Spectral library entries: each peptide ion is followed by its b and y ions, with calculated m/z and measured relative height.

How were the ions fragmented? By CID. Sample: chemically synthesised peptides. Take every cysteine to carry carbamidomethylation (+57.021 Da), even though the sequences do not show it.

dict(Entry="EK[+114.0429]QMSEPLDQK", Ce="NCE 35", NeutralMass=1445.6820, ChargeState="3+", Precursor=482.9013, data=[(147.113,0.010,"y1"),(275.171,0.070,"y2"),(300.671,0.880,"y5++"),(316.147,0.010,"b4++"),(359.663,0.050,"b5++"),(365.193,0.030,"y6++"),(372.188,0.020,"b2"),(390.198,0.060,"y3"),(408.709,0.050,"y7++"),(424.184,0.330,"b6++"),(472.711,0.030,"b7++"),(474.229,0.070,"y8++"),(500.246,0.010,"b3"),(503.282,0.040,"y4"),(529.253,0.030,"b8++"),(538.258,0.020,"y9++"),(586.766,0.030,"b9++"),(600.335,1.000,"y5"),(631.287,0.030,"b4"),(650.796,0.020,"b10++"),(718.319,0.020,"b5"),(729.378,0.100,"y6"),(816.410,0.040,"y7"),(847.361,0.150,"b6")])

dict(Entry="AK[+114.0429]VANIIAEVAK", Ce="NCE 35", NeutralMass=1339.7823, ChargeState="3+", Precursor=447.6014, data=[(218.150,0.010,"y2"),(259.153,0.010,"y5++"),(299.669,0.030,"b5++"),(314.182,0.010,"b2"),(315.695,0.350,"y6++"),(317.218,0.040,"y3"),(356.211,0.290,"b6++"),(372.237,0.060,"y7++"),(413.251,0.740,"b3"),(429.258,0.080,"y8++"),(484.288,0.030,"b4"),(512.793,0.010,"b9++"),(514.311,0.010,"y10++"),(517.298,1.000,"y5"),(562.327,0.020,"b10++"),(598.331,0.290,"b5"),(630.382,0.520,"y6"),(711.415,0.490,"b6"),(743.466,0.020,"y7")])

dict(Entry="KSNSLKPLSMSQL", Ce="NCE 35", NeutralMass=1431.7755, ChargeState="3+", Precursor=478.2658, data=[(216.134,0.021,"b2"),(260.160,0.021,"y2"),(330.177,0.108,"b3"),(347.193,0.032,"y3"),(434.766,0.097,"b8++"),(530.293,0.140,"b5"),(543.802,0.215,"b10++"),(565.265,0.011,"y5"),(587.318,0.194,"b11++"),(651.348,1.000,"b12++"),(775.402,0.021,"y7")])

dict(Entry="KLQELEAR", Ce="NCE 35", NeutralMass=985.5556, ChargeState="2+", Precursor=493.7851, data=[(175.119,0.081,"y1"),(242.186,0.135,"b2"),(246.156,1.000,"y2"),(370.245,0.027,"b3"),(371.211,0.054,"b6++"),(375.199,0.135,"y3"),(429.738,0.081,"y7++"),(488.283,0.189,"y4"),(612.372,0.054,"b5"),(617.325,0.324,"y5"),(741.414,0.622,"b6"),(745.384,0.811,"y6"),(812.451,0.027,"b7"),(858.468,0.811,"y7")])

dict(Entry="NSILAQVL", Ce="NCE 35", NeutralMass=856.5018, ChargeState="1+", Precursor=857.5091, data=[(315.166,0.020,"b3"),(359.229,0.010,"y3"),(428.250,0.030,"b4"),(430.266,0.020,"y4"),(499.287,0.060,"b5"),(543.350,0.050,"y5"),(627.346,0.180,"b6"),(656.434,0.030,"y6"),(726.414,1.000,"b7"),(743.466,0.020,"y7")])

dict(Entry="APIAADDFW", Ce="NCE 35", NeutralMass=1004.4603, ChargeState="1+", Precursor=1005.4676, data=[(352.166,0.030,"y2"),(353.218,0.070,"b4"),(424.255,0.070,"b5"),(539.282,0.150,"b6"),(653.257,0.060,"y5"),(654.309,0.370,"b7"),(724.294,0.210,"y6"),(801.378,1.000,"b8"),(837.378,0.040,"y7"),(934.430,0.050,"y8")])

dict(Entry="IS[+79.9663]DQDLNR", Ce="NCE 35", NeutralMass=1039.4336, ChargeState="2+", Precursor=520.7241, data=[(175.119,0.170,"y1"),(281.090,0.190,"b2"),(289.162,0.540,"y2"),(323.169,0.070,"y5++"),(380.683,0.050,"y6++"),(396.117,0.080,"b3"),(402.246,1.000,"y3"),(464.182,0.020,"y7++"),(524.175,0.030,"b4"),(639.202,0.350,"b5"),(645.331,0.350,"y5"),(752.286,0.080,"b6"),(760.358,0.480,"y6"),(866.329,0.090,"b7"),(927.357,0.290,"y7")])